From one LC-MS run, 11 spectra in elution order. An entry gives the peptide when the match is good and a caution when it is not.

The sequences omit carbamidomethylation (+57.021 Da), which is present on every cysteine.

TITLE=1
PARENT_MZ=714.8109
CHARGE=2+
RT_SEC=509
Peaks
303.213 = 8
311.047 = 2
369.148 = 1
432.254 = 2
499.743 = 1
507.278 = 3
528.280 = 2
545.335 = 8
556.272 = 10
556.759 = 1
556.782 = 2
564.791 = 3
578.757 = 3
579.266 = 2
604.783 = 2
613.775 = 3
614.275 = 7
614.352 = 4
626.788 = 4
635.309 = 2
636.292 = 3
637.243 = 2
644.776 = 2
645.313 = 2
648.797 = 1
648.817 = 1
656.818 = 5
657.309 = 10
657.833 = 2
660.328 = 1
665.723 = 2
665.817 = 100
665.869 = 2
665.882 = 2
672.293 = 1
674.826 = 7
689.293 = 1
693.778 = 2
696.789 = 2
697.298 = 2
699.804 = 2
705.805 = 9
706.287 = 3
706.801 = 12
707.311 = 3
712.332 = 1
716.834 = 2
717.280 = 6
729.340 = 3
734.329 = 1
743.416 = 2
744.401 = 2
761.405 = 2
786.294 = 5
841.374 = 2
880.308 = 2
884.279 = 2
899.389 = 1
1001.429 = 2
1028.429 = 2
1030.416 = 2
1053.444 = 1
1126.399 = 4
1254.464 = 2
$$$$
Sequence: SDDNRES(+79.97)LEKR
Estimated confidence: 99%
Lower-ranked matches: -
Modified residues: phosphorylation on S7; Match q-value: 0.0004; Precursor neutral mass: 1427.607 Da
Interpreted peaks:
| m/z | ion |
|---|---|
| 303.213 | y2 |
| 432.254 | y3 |
| 507.278 | y8-98^2 |
| 545.335 | y4 |
| 556.272 | y8^2 |
| 564.791 | y9-98^2 |
| 578.757 | b10-98^2 |
| 604.783 | y9-18^2 |
| 613.775 | y9^2 |
| 614.352 | y5-98 |
| 665.817 | parent-98^2 |
| 705.805 | parent-18^2 |
| 706.287 | parent-17^2 |
| 712.332 | y5 |
| 717.280 | b6 |
| 743.416 | y6-98 |
| 786.294 | b7-98 |
| 841.374 | y6 |
| 884.279 | b7 |
| 899.389 | b8-98 |
| 1028.429 | b9-98 |
| 1126.399 | b9 |

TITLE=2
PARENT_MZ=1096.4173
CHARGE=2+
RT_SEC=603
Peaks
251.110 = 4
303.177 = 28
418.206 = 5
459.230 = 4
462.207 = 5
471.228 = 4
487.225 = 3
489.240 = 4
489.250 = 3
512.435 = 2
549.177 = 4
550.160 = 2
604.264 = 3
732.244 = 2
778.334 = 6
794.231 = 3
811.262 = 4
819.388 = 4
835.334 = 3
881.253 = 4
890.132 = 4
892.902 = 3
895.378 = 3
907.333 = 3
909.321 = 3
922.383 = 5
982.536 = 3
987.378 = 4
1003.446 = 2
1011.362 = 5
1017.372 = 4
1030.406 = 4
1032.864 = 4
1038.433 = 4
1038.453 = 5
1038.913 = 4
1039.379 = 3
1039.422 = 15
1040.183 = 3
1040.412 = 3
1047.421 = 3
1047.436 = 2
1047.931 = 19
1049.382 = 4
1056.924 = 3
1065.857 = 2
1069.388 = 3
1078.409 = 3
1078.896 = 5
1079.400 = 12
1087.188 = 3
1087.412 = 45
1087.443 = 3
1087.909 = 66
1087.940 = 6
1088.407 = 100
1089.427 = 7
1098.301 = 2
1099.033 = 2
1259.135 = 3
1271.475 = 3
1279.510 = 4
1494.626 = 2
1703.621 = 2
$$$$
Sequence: QRS(+79.97)DDESPSTSSGSSDADQR
Estimated confidence: 65%
Lower-ranked matches: QRSDDES(+79.97)PSTSSGSSDADQR (confidence 10%); QRSDDESPSTS(+79.97)SGSSDADQR (confidence 5%)
Positional isomers that this scan does not fully resolve.
Precursor neutral mass: 2190.820 Da
Interpreted peaks, assuming the first:
| m/z | ion |
|---|---|
| 303.177 | y2 |
| 418.206 | y3 |
| 471.228 | y4-18 |
| 489.240 | y4 |
| 549.177 | b4-18 |
| 550.160 | b4-17 |
| 604.264 | y5 |
| 778.334 | y7 |
| 794.231 | b6-17 |
| 811.262 | b6 |
| 881.253 | b7-17 |
| 922.383 | y9 |
| 1047.436 | parent-98^2 |
| 1087.412 | parent-18^2 |
| 1087.909 | parent-17^2 |
| 1088.407 | parent-17^2+i |
| 1703.621 | b16 |

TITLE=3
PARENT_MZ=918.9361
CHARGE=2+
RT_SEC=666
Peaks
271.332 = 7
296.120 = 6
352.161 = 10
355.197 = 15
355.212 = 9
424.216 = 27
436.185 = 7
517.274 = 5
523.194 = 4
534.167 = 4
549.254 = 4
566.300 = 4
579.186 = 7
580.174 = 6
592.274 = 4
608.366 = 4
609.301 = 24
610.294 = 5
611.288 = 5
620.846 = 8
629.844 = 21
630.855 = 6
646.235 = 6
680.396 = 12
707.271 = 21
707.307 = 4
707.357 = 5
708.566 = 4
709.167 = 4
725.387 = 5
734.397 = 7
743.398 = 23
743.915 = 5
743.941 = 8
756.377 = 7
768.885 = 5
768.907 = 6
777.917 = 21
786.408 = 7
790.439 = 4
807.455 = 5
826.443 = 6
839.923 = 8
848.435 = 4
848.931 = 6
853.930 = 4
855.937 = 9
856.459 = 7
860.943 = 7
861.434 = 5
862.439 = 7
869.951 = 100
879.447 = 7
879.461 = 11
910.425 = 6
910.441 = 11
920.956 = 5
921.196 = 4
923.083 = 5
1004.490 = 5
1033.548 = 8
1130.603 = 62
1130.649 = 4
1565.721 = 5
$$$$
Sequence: ANS(+79.97)PEKPPEAGAAHKPR
Estimated confidence: 90%
Lower-ranked matches: -
Modified residues: phosphorylation on S3; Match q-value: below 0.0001; Precursor neutral mass: 1835.858 Da
Interpreted peaks:
| m/z | ion |
|---|---|
| 352.161 | b4-98 |
| 355.197 | int(PEK) |
| 517.274 | y10^2 |
| 579.186 | b5 |
| 608.366 | y5 |
| 609.301 | b6-98 |
| 620.846 | y12-18^2 |
| 629.844 | y12^2 |
| 707.271 | b6 |
| 734.397 | y14-17^2 |
| 790.439 | y8-17 |
| 807.455 | y8 |
| 869.951 | parent-98^2 |
| 910.425 | parent-17^2 |
| 1033.548 | y10 |
| 1130.603 | y11 |
| 1565.721 | b15 |

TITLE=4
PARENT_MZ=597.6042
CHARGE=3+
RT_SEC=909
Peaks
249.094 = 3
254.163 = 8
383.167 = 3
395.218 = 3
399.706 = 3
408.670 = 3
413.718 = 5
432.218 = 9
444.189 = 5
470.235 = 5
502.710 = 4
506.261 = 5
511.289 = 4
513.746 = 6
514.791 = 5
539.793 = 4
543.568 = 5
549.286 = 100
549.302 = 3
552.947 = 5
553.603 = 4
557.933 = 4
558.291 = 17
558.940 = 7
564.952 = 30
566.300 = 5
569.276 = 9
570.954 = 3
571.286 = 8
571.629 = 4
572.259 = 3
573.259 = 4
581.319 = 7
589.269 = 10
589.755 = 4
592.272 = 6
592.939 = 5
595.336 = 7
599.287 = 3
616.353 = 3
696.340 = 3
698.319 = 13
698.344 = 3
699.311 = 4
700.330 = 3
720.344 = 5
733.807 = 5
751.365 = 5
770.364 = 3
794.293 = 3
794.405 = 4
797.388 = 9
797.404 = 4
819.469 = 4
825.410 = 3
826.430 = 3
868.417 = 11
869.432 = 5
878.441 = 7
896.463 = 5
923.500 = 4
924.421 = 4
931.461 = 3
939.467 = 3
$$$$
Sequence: RPASVS(+79.97)SSAAVEHEQR
Estimated confidence: 50%
Lower-ranked matches: RPASVSS(+79.97)SAAVEHEQR (confidence 30%); RPAS(+79.97)VSSSAAVEHEQR (confidence 15%); RPASVSSS(+79.97)AAVEHEQR (confidence 5%)
Positional isomers that this scan does not fully resolve.
Precursor neutral mass: 1789.791 Da
Interpreted peaks, assuming the first:
| m/z | ion |
|---|---|
| 254.163 | b2 |
| 383.167 | b7^2 |
| 432.218 | y3 |
| 470.235 | y8^2 |
| 511.289 | b5 |
| 513.746 | y9^2 |
| 564.952 | parent-98^3 |
| 569.276 | y4 |
| 698.319 | y5 |
| 720.344 | y14-98^2 |
| 733.807 | y13^2 |
| 797.388 | y6 |
| 825.410 | b9-98 |
| 868.417 | y7 |
| 896.463 | b10-98 |
| 939.467 | y8 |

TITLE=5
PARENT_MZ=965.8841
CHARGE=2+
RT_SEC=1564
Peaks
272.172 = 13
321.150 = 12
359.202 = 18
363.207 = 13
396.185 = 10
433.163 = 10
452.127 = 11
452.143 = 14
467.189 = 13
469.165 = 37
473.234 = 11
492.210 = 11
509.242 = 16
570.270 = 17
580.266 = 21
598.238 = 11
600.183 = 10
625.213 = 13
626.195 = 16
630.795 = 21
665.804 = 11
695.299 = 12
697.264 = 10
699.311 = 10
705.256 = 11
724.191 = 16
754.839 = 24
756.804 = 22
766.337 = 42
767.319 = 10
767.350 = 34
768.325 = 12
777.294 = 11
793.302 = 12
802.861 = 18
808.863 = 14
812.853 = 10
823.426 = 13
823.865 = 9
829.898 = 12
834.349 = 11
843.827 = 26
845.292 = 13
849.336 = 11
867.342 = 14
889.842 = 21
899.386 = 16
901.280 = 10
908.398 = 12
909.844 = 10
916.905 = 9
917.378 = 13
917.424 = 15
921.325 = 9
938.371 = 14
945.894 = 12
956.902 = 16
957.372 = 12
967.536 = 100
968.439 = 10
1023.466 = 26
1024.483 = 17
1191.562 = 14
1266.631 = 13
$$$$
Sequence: EANNGSS(+79.97)PAGSLADAM(+15.99)SQK
Estimated confidence: 85%
Lower-ranked matches: -
Modified residues: phosphorylation on S7 and oxidation on M16; Precursor neutral mass: 1929.754 Da
Interpreted peaks:
| m/z | ion |
|---|---|
| 469.165 | b5-17 |
| 492.210 | y4-17 |
| 509.242 | y4 |
| 580.266 | y5 |
| 630.795 | y13-98^2 |
| 695.299 | y6 |
| 766.337 | y7 |
| 916.905 | parent-98^2 |
| 956.902 | parent-18^2 |
| 957.372 | parent-17^2 |
| 1023.466 | y10 |
| 1191.562 | y12 |

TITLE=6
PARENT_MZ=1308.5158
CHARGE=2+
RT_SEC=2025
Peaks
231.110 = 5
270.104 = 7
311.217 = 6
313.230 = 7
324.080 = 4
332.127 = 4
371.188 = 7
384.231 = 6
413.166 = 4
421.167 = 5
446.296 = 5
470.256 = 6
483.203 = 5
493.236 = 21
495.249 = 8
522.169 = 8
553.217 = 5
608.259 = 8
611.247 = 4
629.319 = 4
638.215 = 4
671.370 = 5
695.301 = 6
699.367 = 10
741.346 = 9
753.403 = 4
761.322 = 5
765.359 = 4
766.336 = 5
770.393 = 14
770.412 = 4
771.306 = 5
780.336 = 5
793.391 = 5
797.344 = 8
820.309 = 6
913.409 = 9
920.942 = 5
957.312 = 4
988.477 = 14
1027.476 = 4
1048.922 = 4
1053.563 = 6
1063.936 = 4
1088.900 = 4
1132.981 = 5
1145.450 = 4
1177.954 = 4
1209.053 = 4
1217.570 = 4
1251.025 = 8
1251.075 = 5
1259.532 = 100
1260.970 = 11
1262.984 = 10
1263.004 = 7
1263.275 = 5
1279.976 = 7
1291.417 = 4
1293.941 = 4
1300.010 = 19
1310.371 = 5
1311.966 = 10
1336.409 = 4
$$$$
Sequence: S(+79.97)VSKESVASMGADSGDDFASDGSSSR
Estimated confidence: 75%
Lower-ranked matches: SVS(+79.97)KESVASMGADSGDDFASDGSSSR (confidence 10%)
Positional isomers that this scan does not fully resolve.
Precursor neutral mass: 2615.017 Da
Interpreted peaks, assuming the first:
| m/z | ion |
|---|---|
| 384.231 | b4-98 |
| 493.236 | y5 |
| 608.259 | y6 |
| 611.247 | b5 |
| 695.301 | y7 |
| 699.367 | b7-98 |
| 766.336 | y8 |
| 770.412 | b8-98 |
| 797.344 | b7 |
| 913.409 | y9 |
| 988.477 | b10-98 |
| 1177.954 | b24^2 |
| 1259.532 | parent-98^2 |
| 1300.010 | parent-17^2 |

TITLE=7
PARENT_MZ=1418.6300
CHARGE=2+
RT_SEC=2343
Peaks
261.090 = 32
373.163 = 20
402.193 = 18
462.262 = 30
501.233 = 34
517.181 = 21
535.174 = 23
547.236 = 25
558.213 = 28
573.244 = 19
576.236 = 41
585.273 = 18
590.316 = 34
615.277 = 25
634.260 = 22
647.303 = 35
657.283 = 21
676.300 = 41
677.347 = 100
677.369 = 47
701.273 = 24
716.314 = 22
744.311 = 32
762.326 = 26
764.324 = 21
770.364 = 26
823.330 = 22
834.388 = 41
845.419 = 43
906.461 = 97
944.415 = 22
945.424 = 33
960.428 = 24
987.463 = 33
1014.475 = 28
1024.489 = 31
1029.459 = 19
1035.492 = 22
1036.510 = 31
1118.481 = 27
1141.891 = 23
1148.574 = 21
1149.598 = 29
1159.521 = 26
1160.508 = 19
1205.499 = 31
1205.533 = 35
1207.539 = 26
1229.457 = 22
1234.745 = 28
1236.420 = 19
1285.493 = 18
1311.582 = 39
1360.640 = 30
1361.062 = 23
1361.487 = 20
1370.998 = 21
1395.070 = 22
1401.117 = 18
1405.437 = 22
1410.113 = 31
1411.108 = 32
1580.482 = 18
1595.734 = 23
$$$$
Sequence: S(+79.97)QSSEGVSSLSSSPSNSLETQSQSLSR
Estimated confidence: 60%
Lower-ranked matches: SQSSEGVSSLSSSPSNS(+79.97)LETQSQSLSR (confidence 10%); SQSSEGVSSLSSS(+79.97)PSNSLETQSQSLSR (confidence 5%)
Positional isomers that this scan does not fully resolve.
Precursor neutral mass: 2835.245 Da
Interpreted peaks, assuming the first:
| m/z | ion |
|---|---|
| 402.193 | int(SNSL) |
| 462.262 | y4 |
| 558.213 | b6-98 |
| 590.316 | y5 |
| 657.283 | b7-98 |
| 677.347 | y6 |
| 744.311 | b8-98 |
| 906.461 | y8 |
| 944.415 | b10-98 |
| 1035.492 | y9 |
| 1118.481 | b12-98 |
| 1148.574 | y10 |
| 1205.499 | b13-98 |

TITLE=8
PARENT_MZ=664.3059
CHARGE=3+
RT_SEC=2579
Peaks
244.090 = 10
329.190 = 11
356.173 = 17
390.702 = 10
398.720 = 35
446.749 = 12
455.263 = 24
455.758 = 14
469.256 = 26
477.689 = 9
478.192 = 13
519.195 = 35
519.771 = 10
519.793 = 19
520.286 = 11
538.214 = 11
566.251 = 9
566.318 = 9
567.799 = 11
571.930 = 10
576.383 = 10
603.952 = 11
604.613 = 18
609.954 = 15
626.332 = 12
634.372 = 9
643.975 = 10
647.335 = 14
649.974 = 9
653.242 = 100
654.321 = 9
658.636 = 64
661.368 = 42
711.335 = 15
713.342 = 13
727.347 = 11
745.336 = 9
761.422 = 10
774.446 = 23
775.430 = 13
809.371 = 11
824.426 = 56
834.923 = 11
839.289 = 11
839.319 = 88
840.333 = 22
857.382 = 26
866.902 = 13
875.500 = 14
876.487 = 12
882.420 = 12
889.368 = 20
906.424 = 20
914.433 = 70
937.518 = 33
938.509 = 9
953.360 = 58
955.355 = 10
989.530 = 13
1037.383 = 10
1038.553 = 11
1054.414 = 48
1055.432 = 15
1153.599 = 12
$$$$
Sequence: YYQQLKLEGPGEQET(+79.97)K
Estimated confidence: 60%
Lower-ranked matches: -
Precursor neutral mass: 1989.896 Da
Interpreted peaks:
| m/z | ion |
|---|---|
| 519.195 | y9-17^2 |
| 609.954 | y15^3 |
| 658.636 | parent-17^3 |
| 824.426 | b6 |
| 914.433 | y15^2 |
| 937.518 | b7 |
| 1037.383 | y9-17 |
| 1054.414 | y9 |

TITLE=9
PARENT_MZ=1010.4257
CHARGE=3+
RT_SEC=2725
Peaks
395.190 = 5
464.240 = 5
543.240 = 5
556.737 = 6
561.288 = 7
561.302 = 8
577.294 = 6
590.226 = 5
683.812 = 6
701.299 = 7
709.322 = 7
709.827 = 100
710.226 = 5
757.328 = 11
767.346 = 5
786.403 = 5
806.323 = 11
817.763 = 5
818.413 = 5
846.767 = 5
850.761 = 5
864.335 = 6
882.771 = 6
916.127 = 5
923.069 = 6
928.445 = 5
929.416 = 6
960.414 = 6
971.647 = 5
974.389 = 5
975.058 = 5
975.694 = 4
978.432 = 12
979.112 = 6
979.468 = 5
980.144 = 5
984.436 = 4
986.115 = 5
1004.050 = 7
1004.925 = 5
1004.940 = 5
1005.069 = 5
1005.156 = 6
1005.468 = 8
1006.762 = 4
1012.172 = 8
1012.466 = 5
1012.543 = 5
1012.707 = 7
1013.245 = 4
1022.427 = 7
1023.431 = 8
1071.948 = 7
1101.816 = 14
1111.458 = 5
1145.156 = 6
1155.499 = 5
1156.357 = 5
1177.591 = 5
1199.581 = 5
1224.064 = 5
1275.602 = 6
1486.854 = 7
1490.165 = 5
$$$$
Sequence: YPASATSSPCPDS(+79.97)PLPPLSTCGESSVER
Estimated confidence: 35%
Lower-ranked matches: YPASATSS(+79.97)PCPDSPLPPLSTCGESSVER (confidence 10%); YPAS(+79.97)ATSSPCPDSPLPPLSTCGESSVER (confidence 5%)
Positional isomers that this scan does not fully resolve.
Precursor neutral mass: 3028.255 Da
Interpreted peaks, assuming the first:
| m/z | ion |
|---|---|
| 577.294 | y5 |
| 590.226 | int(PDS(+79.97)PL) |
| 709.827 | y13^2 |
| 1022.427 | b10 |
| 1023.431 | b10+i |
| 1111.458 | y10 |

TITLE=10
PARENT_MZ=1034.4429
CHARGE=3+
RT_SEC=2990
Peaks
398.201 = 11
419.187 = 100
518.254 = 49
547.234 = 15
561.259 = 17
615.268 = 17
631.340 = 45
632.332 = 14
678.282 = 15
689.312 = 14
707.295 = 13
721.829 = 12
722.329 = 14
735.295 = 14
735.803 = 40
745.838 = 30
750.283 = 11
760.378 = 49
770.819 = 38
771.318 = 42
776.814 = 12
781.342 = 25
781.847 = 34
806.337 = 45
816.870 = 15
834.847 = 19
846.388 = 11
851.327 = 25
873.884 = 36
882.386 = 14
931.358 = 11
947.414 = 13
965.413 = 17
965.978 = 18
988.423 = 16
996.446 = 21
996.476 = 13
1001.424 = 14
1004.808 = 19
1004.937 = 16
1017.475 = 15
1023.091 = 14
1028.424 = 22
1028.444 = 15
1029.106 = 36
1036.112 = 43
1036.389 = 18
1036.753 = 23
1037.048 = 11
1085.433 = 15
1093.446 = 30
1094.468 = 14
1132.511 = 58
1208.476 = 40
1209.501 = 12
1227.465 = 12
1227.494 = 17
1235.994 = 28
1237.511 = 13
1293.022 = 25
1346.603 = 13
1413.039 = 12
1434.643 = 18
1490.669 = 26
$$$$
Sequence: TAQAS(+79.97)PNTELDFGGAAGSDVDQEEIVDER
Estimated confidence: 70%
Lower-ranked matches: T(+79.97)AQASPNTELDFGGAAGSDVDQEEIVDER (confidence 25%)
Positional isomers that this scan does not fully resolve.
Precursor neutral mass: 3100.307 Da
Interpreted peaks, assuming the first:
| m/z | ion |
|---|---|
| 419.187 | y3 |
| 518.254 | y4 |
| 631.340 | y5 |
| 745.838 | y13^2 |
| 750.283 | b7 |
| 760.378 | y6 |
| 781.342 | y14^2 |
| 781.847 | y14^2+i |
| 816.870 | y15^2 |
| 851.327 | b8 |
| 873.884 | y17^2 |
| 882.386 | b9-98 |
| 947.414 | y18^2 |
| 1004.937 | y19^2 |
| 1017.475 | y8 |
| 1028.444 | parent-18^3 |
| 1093.446 | b10 |
| 1132.511 | y9 |
| 1208.476 | b11 |
| 1346.603 | y11 |
| 1490.669 | y13 |

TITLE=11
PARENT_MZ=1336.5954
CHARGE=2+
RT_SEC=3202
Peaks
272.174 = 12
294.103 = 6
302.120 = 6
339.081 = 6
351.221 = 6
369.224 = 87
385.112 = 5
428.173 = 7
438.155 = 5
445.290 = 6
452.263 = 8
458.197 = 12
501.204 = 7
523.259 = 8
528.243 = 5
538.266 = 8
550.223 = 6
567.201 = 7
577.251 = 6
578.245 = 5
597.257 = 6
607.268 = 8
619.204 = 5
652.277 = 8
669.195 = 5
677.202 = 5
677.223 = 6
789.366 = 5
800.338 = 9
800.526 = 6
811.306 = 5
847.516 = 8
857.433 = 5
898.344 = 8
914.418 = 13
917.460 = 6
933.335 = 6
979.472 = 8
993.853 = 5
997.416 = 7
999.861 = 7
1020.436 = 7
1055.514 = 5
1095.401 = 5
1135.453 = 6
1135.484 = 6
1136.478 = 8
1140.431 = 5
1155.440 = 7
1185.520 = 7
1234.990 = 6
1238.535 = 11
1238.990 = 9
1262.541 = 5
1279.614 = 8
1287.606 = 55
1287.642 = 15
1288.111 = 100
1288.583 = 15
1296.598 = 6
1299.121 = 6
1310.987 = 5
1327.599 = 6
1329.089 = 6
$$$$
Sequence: GREDVSNFDDEFTSEAPILT(+79.97)PPR
Estimated confidence: 75%
Lower-ranked matches: GREDVSNFDDEFTS(+79.97)EAPILTPPR (confidence 10%); GREDVSNFDDEFT(+79.97)SEAPILTPPR (confidence 5%)
Positional isomers that this scan does not fully resolve.
Precursor neutral mass: 2671.176 Da
Interpreted peaks, assuming the first:
| m/z | ion |
|---|---|
| 272.174 | y2 |
| 369.224 | y3 |
| 452.263 | y4-98 |
| 458.197 | b4 |
| 800.338 | b14^2 |
| 1020.436 | b9 |
| 1055.514 | y9-18 |
| 1135.453 | b10 |
| 1287.606 | parent-98^2 |
| 1288.111 | parent-98^2+i |
| 1327.599 | parent-18^2 |

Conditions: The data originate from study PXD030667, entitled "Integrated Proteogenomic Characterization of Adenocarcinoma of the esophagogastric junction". Species: Homo sapiens. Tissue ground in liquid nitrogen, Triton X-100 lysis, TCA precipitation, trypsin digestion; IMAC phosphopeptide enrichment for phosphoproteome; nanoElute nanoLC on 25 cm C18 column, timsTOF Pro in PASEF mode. The proteins were cleaved with trypsin.